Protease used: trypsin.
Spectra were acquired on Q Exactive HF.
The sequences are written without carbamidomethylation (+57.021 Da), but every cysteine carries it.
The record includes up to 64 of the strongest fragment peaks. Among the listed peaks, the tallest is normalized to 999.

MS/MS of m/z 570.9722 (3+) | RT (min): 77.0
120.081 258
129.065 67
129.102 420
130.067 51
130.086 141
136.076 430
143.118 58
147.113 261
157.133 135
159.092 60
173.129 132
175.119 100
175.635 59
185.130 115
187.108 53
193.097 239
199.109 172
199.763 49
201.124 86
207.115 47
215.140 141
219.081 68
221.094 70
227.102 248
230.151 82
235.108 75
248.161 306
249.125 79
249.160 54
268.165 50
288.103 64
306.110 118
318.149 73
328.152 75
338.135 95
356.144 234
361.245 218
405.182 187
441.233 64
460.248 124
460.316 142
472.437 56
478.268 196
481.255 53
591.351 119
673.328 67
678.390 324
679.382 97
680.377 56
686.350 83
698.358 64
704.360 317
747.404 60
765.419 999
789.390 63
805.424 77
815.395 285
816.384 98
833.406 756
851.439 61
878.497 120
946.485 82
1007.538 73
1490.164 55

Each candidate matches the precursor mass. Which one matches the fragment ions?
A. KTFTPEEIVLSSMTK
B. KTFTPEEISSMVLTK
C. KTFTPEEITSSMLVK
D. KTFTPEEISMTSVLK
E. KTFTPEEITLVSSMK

Answer: B (KTFTPEEISSMVLTK). b and y ion matches: 10 for A, 14 for B, 9 for C, 10 for D and 9 for E.

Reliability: 0.99
Ion assignments: y7 (765.42), b7 (833.41), y1-H2O (129.10), y6 (678.39), b6 (704.36), y2 (248.16), b7-H2O (815.40), y1 (147.11), immonium F (120.08), int PE (227.10), int PEE (356.14), y3 (361.25), b4 (478.27), int SSMV (405.18), int TP (199.11), y4 (460.32), y1-NH3 (130.09), int LT (215.14), int IS-CO (173.13), b4-H2O (460.25), y8 (878.50), y5 (591.35), int SSM (306.11), b7-NH3 (816.38), int PEE-H2O (338.14), int IS (201.12), b6-H2O (686.35), b2 (230.15), b8 (946.49), int TF (249.13), int TPE (328.15), int SMV (318.15), y9 (1007.54), int SM (219.08), int SSM-H2O (288.10), y7-H2O (747.40)